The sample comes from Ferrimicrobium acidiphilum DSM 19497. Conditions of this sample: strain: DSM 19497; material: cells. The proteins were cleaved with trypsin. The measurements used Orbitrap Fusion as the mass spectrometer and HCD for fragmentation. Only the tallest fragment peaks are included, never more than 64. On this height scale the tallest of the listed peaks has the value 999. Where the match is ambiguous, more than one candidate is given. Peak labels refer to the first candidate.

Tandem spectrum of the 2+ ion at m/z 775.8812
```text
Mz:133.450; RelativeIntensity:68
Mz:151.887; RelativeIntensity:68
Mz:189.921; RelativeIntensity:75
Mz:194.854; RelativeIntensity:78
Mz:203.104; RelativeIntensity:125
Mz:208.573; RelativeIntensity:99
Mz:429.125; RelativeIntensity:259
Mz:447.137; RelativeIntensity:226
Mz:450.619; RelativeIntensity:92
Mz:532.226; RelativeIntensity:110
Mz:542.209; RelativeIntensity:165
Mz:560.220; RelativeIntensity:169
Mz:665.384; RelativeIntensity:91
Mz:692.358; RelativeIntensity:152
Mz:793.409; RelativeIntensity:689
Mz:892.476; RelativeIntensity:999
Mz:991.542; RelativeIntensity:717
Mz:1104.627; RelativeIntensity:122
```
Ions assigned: TT internal (203.10), b4-H2O (429.13), b4 (447.14), a5 (532.23), b5-H2O (542.21), b5 (560.22), y6 (692.36), y7 (793.41), y8 (892.48), y9 (991.54), y10 (1104.63)
Suggested sequence: DDDTLVVTTTSVER
Reliability: 0.90
Molecular formula: C63H107N17O28; Error: +0.5 ppm; Intensity explained: 87%; Cleavages seen: 5 of 13; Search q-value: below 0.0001; Species: Ferrimicrobium acidiphilum